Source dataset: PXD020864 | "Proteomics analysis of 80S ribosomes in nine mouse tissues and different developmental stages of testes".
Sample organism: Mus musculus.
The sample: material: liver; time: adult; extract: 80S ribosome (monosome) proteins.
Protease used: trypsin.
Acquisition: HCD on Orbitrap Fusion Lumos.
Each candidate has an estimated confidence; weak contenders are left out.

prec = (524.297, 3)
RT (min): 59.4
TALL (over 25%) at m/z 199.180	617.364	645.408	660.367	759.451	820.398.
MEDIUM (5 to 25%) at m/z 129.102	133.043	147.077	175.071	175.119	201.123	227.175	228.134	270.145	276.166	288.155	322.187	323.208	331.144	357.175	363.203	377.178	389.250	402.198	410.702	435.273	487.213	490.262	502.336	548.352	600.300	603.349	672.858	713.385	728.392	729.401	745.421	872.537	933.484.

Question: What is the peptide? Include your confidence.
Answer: ILKDQDLQDILTR
Confidence: near certain, 99%

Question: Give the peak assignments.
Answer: 175.119 (y1) | 199.180 (a2) | 227.175 (b2) | 276.166 (y2) | 357.175 (int QDL) | 389.250 (y3) | 487.213 (int KDQD) | 502.336 (y4) | 600.300 (y10-NH3^2) | 617.364 (y5) | 672.858 (y11^2) | 713.385 (b6) | 728.392 (y6-NH3) | 729.401 (y12^2) | 745.421 (y6)
Probable second peptide in the scan: LLC[Carbamidomethyl]GLLSDR/2 at m/z 523.79, with 377.178 (y3) | 490.262 (y4) | 603.349 (y5) | 660.367 (y6) | 820.398 (y7) | 933.484 (y8)